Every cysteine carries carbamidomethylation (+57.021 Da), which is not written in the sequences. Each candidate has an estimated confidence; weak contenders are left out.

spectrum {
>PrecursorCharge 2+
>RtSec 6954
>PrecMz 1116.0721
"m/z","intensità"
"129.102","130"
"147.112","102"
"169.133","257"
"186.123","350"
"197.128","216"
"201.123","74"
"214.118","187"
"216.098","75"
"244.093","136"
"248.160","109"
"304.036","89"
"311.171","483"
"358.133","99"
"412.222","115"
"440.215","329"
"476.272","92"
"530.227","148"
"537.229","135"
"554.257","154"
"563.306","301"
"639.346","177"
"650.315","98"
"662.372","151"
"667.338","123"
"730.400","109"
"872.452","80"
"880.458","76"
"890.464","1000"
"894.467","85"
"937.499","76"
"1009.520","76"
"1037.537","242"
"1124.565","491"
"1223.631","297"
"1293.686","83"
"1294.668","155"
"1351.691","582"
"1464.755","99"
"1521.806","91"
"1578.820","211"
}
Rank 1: NVPVNEGGIGAVSFPMVSDLTK
Conf.: very strong
Mods: none
Elemental formula: C98H159N25O32S
Theoretical neutral mass: 2230.1304 Da
Bonds covered: 15 of 21
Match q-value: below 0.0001
Organism: Helicobacter cinaedi
Neutral mass: 2230.130 Da
Stretches of unproven order: N1-V2, V4-E6, G8-I9, P15-M16, D19-L20
Explained peaks: 147.112 y1, 248.160 y2, 476.272 y4, 563.306 y5, 662.372 y6, 890.464 y8, 1037.537 y9, 1124.565 y10, 1223.631 y11, 1294.668 y12, 1351.691 y13, 1521.806 y15, 1578.820 y16, 1009.520 y20^2, 214.118 b2, 311.171 b3, 880.458 b9, 129.102 y1-H2O, 872.452 y8-H2O, 667.338 y13-H2O^2, 186.123 a2, 169.133 int VP-CO, 197.128 int VP, 216.098 int NE-CO, 244.093 int NE, 358.133 int NEGG, 440.215 int PVNE, 530.227 int PMVSD, 554.257 int PVNEGG

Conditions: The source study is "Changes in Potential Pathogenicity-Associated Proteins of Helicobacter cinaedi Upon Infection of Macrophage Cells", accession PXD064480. The material is from Helicobacter cinaedi CCUG 18818 = ATCC BAA-847. Conditions of this sample: strain: ATCC BAA-847. Protein digestion was performed with trypsin. The data come from Q Exactive HF.